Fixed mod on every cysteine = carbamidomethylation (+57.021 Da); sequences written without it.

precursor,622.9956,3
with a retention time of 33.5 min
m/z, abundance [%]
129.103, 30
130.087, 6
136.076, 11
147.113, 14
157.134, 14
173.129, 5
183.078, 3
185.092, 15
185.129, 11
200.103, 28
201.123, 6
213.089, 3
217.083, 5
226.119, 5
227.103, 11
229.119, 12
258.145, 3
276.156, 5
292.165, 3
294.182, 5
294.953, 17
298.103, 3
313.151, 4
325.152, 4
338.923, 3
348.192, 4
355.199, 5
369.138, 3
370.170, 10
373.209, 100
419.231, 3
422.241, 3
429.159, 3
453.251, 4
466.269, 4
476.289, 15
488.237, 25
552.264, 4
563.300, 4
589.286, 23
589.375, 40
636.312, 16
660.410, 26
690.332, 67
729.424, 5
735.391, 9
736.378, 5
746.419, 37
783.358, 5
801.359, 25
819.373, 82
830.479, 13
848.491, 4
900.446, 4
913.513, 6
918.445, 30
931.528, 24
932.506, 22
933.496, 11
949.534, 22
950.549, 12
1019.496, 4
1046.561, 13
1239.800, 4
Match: KYIAIASTTVETTDPEK 99%
Calculated mass: 1865.9622 Da
Mass error: +1.5 ppm
Intensity explained: 76%
Cleavages seen: 13 of 16
Organism: Homo sapiens
Fragment annotation: 129.10 [y1-H2O]; 130.09 [y1-NH3]; 136.08 [Y immonium]; 147.11 [y1]; 157.13 [internal IA-CO]; 173.13 [internal TV-CO]; 185.09 [internal DP-CO]; 185.13 [internal IA]; 201.12 [internal TV]; 213.09 [internal DP]; 217.08 [internal TD]; 227.10 [internal PE]; 229.12 [internal VE]; 258.15 [y2-H2O]; 276.16 [y2]; 292.17 [b2]; 348.19 [internal YIA]; 355.20 [y3-H2O]; 373.21 [y3]; 466.27 [b9-H2O++]; 476.29 [b4]; 488.24 [y4]; 552.26 [y10-NH3++]; 589.29 [y5]; 589.38 [b5]; 660.41 [b6]; 690.33 [y6]; 729.42 [b7-H2O]; 801.36 [y7-H2O]; 819.37 [y7]; 830.48 [b8-H2O]; 848.49 [b8]; 900.45 [y8-H2O]; 918.45 [y8]; 931.53 [b9-H2O]; 932.51 [b9-NH3]; 949.53 [b9]; 1019.50 [y9]

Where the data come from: organism=Homo sapiens. Fragmented by HCD.